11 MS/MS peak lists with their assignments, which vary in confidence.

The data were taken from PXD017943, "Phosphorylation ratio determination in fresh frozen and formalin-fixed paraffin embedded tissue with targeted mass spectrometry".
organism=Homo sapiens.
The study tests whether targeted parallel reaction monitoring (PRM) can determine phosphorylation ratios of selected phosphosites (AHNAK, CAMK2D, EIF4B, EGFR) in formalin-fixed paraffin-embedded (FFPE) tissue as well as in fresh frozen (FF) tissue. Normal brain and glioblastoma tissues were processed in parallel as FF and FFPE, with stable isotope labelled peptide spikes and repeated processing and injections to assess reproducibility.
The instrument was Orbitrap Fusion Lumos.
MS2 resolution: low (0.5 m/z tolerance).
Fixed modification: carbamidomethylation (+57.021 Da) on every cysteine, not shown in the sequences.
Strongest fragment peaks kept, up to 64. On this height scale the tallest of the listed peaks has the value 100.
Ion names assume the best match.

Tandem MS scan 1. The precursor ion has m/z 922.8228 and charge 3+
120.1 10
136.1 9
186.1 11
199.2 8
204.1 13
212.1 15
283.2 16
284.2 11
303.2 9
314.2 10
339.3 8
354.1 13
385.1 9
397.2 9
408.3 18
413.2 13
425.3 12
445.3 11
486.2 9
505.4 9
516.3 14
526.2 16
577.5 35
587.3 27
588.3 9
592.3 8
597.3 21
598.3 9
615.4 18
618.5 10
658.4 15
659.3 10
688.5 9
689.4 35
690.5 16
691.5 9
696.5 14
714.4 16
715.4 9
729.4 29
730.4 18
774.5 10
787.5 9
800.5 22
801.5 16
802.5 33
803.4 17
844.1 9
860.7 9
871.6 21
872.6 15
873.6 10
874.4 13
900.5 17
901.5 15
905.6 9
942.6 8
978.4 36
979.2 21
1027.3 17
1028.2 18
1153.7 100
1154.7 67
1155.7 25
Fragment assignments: y3 at 303.2; y5 at 445.3; y6 at 516.3; y7 at 587.3; y8 at 658.4; y9 at 729.4; y10 at 800.5; y11 at 871.6; y12 at 942.6; y14 at 1153.7; y14^2 at 577.5; y18^2 at 774.5; y23^2 at 1027.3; b6 at 615.4; b7 at 714.4; b4-H2O at 413.2; b6-H2O at 597.3; y22^2 or y23-H3PO4^2 at 978.4; y7 M+1 at 588.3; b6-H2O M+1 at 598.3; b7 M+1 at 715.4; y11 M+1 at 872.6; y14 M+1 at 1154.7
Proposed peptide: ETSLLAVPGALS[Phospho]PLAIPNAAAAAAAAAAGR
Posterior probability: 99%
Cleavages seen: 13 of 29

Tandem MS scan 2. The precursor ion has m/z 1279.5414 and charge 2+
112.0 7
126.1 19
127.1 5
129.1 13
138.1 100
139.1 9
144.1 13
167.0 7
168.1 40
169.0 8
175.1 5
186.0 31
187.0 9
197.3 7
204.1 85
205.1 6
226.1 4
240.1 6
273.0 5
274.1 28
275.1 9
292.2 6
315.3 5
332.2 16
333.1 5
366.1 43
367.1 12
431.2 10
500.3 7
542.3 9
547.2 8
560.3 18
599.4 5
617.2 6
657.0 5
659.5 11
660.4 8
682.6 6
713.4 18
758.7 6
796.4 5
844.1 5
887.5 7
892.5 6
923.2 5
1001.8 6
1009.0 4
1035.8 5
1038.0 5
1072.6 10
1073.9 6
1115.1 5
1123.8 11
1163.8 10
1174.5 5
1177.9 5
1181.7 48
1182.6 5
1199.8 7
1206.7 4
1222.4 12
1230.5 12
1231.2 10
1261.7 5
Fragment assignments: y3 at 332.2; y4 at 431.2; y5 at 560.3; y6 at 659.5; y8 at 887.5; y10 at 1072.6; b6 at 617.2; y1-H2O at 129.1; y5-H2O at 542.3; y21-H3PO4^2 at 1123.8
Proposed peptide: VDEDSAEDTQS[Phospho]NDGKEVVEVGQK
Posterior probability: 60%
Close rivals: VDEDSAEDT[Phospho]QSNDGKEVVEVGQK, 20%; VDEDS[Phospho]AEDTQSNDGKEVVEVGQK, 15%
Too few site-determining ions to place the modification firmly.

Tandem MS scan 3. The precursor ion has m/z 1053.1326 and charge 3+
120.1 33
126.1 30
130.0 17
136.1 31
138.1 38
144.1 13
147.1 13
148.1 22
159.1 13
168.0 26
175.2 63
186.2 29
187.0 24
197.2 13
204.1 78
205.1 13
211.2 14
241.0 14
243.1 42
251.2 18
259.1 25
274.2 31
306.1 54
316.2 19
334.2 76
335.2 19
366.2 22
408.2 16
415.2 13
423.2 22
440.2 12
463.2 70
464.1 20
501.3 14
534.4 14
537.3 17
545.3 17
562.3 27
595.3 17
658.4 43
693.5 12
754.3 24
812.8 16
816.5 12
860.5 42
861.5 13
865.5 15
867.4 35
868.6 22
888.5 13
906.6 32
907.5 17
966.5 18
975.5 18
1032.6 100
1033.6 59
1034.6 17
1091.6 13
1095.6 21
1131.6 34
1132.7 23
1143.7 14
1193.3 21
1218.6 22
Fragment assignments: y1 at 175.2; y4 at 545.3; y5 at 658.4; y7 at 860.5; y8 at 975.5; y9 at 1032.6; y10 at 1131.6; y15^2 at 865.5; b2 at 334.2; b3 at 463.2; b4 at 562.3; b9 at 1143.7; y15-H3PO4^2 at 816.5; b2-H2O at 316.2; b13-H2O^2 at 754.3; a2 at 306.1; b21^2 or y22-H3PO4^2 at 1193.3; imm. F at 120.1; imm. Y at 136.1; imm. W at 159.1; b3 M+1 at 464.1; y7 M+1 at 861.5; y9 M+1 at 1033.6; y10 M+1 at 1132.7
Proposed peptide: FWEVISDEHGIDPS[Phospho]GNYVGDSDLQLER
Posterior probability: 75%
Close rivals: FWEVIS[Phospho]DEHGIDPSGNYVGDSDLQLER, 15%; FWEVISDEHGIDPSGNY[Phospho]VGDSDLQLER, 5%
Too few site-determining ions to place the modification firmly.

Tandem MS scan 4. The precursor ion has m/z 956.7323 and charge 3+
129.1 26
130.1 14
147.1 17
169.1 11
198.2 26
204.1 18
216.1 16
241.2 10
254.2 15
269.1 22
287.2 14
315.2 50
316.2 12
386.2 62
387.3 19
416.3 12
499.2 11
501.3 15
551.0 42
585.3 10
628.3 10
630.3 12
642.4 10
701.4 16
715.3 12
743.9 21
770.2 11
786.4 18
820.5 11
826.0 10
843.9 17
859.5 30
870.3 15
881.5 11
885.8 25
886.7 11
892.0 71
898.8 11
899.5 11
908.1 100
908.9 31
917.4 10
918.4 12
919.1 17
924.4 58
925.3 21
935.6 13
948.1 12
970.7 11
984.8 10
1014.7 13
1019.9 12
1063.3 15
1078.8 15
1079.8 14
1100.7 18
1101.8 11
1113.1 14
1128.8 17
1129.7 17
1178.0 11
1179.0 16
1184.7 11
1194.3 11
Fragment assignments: y1 at 147.1; y3 at 315.2; y4 at 386.2; y5 at 501.3; y6 at 630.3; y7 at 701.4; y11 at 1100.7; y11^2 at 551.0; y17^2 at 918.4; b2 at 129.1; b3 at 216.1; b4 at 287.2; b5 at 416.3; b23^2 at 1184.7; b27^3 at 908.1; y9-NH3 at 899.5; y12-H3PO4^2 at 585.3; y23-H3PO4^2 at 1178.0; b4-H2O at 269.1; b6-H2O at 499.2; b8-H2O at 715.3; prec-H3PO4^3 at 924.4; y4 M+1 at 387.3; y11 M+1 at 1101.8
Proposed peptide: AGSAETESATKAS[Phospho]TDNS[Phospho]PSSKAEDAPAK
Posterior probability: 30%
Close rivals: AGSAETES[Phospho]ATKASTDNS[Phospho]PSSKAEDAPAK, 30%; AGSAETESATKAST[Phospho]DNS[Phospho]PSSKAEDAPAK, 15%; AGSAETESAT[Phospho]KASTDNS[Phospho]PSSKAEDAPAK, 10%
Too few site-determining ions to place the modification firmly.

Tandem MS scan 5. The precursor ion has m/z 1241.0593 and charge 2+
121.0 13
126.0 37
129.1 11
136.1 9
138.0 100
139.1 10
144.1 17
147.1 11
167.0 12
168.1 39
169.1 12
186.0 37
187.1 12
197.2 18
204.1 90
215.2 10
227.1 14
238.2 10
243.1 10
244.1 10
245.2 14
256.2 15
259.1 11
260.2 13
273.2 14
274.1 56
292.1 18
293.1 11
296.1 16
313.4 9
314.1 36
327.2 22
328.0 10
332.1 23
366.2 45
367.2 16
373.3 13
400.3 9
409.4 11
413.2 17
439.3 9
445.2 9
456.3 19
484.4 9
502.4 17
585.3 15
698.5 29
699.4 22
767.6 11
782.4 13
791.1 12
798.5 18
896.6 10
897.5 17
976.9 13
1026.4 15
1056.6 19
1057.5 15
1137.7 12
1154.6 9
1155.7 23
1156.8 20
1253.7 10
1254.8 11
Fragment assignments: y1 at 147.1; y2 at 260.2; y3 at 373.3; y4 at 502.4; y6 at 698.5; y9 at 1154.6; y10 at 1253.7; y13^2 at 798.5; b2 at 245.2; b3 at 332.1; y1-H2O at 129.1; y2-NH3 at 243.1; y7-H3PO4 at 767.6; y8-H3PO4 at 896.6; y9-H3PO4 at 1056.6; y10-H3PO4 at 1155.7; y11-H3PO4 at 1254.8; b2-H2O at 227.1; b3-H2O at 314.1; b4-H2O at 413.2; y9-H3PO4 M+1 at 1057.5; y10-H3PO4 M+1 at 1156.8
Proposed peptide: EDSVPTGAEENVVCES[Phospho]PVEIIK
Posterior probability: 99%
Cleavages seen: 10 of 21

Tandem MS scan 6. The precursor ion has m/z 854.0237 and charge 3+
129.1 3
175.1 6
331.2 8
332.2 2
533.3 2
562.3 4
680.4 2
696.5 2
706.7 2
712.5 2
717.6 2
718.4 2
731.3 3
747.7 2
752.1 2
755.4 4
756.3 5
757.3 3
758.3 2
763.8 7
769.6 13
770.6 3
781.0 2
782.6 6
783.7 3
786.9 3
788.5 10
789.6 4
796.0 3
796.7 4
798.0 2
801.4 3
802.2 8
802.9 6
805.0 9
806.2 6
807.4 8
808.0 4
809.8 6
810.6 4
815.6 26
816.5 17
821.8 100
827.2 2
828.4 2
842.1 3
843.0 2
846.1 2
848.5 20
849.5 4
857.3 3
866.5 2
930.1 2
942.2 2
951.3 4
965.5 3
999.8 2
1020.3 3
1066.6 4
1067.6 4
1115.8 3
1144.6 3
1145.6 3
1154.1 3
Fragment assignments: none made
Proposed peptide: none found

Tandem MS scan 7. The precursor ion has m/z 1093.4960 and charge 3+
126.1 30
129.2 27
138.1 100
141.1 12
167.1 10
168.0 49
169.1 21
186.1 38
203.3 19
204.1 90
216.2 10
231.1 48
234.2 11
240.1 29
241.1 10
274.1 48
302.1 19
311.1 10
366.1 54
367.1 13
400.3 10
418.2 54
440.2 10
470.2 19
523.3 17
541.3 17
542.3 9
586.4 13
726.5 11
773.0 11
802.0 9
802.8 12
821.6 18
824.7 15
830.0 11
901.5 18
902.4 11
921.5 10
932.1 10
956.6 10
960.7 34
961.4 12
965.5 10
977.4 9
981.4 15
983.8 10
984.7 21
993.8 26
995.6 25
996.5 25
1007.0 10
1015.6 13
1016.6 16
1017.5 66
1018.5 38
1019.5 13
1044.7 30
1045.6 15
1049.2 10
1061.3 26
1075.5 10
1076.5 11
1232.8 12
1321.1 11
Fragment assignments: none made
Proposed peptide: no reliable match

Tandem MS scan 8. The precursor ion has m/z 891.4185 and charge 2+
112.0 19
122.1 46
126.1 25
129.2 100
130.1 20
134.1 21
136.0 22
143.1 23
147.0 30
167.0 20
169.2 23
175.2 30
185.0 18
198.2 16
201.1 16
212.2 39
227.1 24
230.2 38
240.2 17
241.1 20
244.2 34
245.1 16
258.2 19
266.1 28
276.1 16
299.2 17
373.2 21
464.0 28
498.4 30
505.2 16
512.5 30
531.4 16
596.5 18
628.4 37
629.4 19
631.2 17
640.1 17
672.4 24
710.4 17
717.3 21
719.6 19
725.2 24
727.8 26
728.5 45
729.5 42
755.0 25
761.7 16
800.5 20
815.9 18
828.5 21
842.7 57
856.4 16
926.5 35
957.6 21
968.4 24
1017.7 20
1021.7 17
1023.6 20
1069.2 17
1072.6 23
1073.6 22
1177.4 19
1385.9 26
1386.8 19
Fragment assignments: y1 at 175.2; y5 at 531.4; y6 at 628.4; y7 at 729.5; y8 at 828.5; y9 at 957.6; y10 at 1072.6; y13 at 1385.9; b2 at 230.2; b6 at 710.4; b2-H2O at 212.2; b3-H3PO4 at 299.2; b8-H3PO4 at 856.4; prec-H3PO4^2 at 842.7; y6 M+1 at 629.4; y13 M+1 at 1386.8
Proposed peptide: TKS[Phospho]PTDDEVTPSAVVR
Posterior probability: 95%
Cleavages seen: 9 of 15

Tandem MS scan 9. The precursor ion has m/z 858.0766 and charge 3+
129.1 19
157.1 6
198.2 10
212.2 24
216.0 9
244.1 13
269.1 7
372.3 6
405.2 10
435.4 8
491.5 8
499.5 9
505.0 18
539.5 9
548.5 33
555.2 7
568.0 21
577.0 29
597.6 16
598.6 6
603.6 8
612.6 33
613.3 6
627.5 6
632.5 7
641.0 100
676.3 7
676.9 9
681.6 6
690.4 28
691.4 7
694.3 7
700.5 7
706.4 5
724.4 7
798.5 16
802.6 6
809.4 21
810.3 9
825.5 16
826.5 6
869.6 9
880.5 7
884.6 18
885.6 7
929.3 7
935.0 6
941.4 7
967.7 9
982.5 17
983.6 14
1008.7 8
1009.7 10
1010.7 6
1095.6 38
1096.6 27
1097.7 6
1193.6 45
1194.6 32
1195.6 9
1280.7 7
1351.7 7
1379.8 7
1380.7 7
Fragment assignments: y3 at 372.3; y7 at 798.5; y9 at 982.5; y11 at 1193.6; y11^2 at 597.6; b3^2 at 212.2; b6 at 694.3; b7 at 809.4; b8 at 880.5; b9^2 at 505.0; b11^2 at 577.0; b12^2 at 612.6; b13 at 1280.7; b13^2 at 641.0; y7-H3PO4 at 700.5; y9-H3PO4 at 884.6; b12-H2O^2 at 603.6; a1 or y1-H2O at 129.1; b3-H2O or b7^2 at 405.2; y4 or b10-H2O^2 at 539.5; b10^2 or y11-H3PO4^2 at 548.5; b14^2 or y15-H3PO4^2 at 690.4; b9 or b21-H2O^2 at 1008.7; b10 or y11-H3PO4 at 1095.6; prec-H3PO4^3 at 825.5; b7 M+1 at 810.3; y9 M+1 at 983.6; y11 M+1 at 1194.6
Proposed peptide: REHASIDAQSGAGVPNPSTSAS[Phospho]PKK
Posterior probability: 75%
Close rivals: REHASIDAQSGAGVPNPSTS[Phospho]ASPKK, 10%; REHASIDAQSGAGVPNPST[Phospho]SASPKK, 5%
Too few site-determining ions to place the modification firmly.

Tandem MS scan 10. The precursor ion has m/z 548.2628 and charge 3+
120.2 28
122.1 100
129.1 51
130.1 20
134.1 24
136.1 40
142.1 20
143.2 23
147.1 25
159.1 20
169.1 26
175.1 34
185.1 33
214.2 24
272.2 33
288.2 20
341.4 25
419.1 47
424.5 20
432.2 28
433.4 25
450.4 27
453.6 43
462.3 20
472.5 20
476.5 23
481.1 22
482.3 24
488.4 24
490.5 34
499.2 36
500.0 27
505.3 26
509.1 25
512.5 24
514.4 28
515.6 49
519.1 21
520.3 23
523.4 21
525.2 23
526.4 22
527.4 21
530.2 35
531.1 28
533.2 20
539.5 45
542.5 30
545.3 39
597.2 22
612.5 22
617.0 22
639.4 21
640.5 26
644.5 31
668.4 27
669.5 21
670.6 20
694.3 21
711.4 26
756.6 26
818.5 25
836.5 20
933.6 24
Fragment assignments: y1 at 147.1; y4 at 432.2; y5 at 545.3; y6 at 644.5; y8 at 818.5; y9 at 933.6; y14^2 at 756.6; y1-H2O at 129.1; prec-H3PO4^3 at 515.6; prec-H2O^3 at 542.5
Proposed peptide: MSKS[Phospho]PVDSSVLEGVK
Posterior probability: 80%
Close rivals: MS[Phospho]KSPVDSSVLEGVK, 15%
Too few site-determining ions to place the modification firmly.

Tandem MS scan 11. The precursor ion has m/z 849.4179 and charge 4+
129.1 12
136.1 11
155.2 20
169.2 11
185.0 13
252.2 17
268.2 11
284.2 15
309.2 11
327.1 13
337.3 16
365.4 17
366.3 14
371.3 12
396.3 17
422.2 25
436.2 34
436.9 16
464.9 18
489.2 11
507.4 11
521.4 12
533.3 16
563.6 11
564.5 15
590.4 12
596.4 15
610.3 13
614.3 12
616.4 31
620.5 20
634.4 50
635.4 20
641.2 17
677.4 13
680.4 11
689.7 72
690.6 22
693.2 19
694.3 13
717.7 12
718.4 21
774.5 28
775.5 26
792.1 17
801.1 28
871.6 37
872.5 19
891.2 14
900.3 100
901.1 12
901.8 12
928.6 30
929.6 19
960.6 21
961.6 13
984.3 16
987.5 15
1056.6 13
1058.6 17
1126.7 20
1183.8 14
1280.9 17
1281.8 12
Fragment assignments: y6 at 620.5; y7 at 677.4; y8 at 774.5; y9 at 871.6; y9^2 at 436.2; y10 at 928.6; y10^2 at 464.9; y12 at 1126.7; y15^2 at 689.7; y20^2 at 900.3; y22^2 at 984.3; y20-H2O^2 at 891.2; b3-H3PO4 at 268.2; b4-H3PO4 at 365.4; b6-H3PO4 at 533.3; b7-H3PO4 at 634.4; b21-H3PO4^2 or b10-H3PO4 at 960.6; b25^2 or y13 at 1183.8; b7-H3PO4 M+1 at 635.4; y9 M+1 at 872.5; y10 M+1 at 929.6
Proposed peptide: VVS[Phospho]PPATPDNPADSPAPGPLGPPGPTGPPGPPGPPR
Posterior probability: 85%
Close rivals: VVSPPATPDNPADS[Phospho]PAPGPLGPPGPTGPPGPPGPPR, 5%; VVSPPAT[Phospho]PDNPADSPAPGPLGPPGPTGPPGPPGPPR, 5%
Too few site-determining ions to place the modification firmly.
Cleavages seen: 9 of 35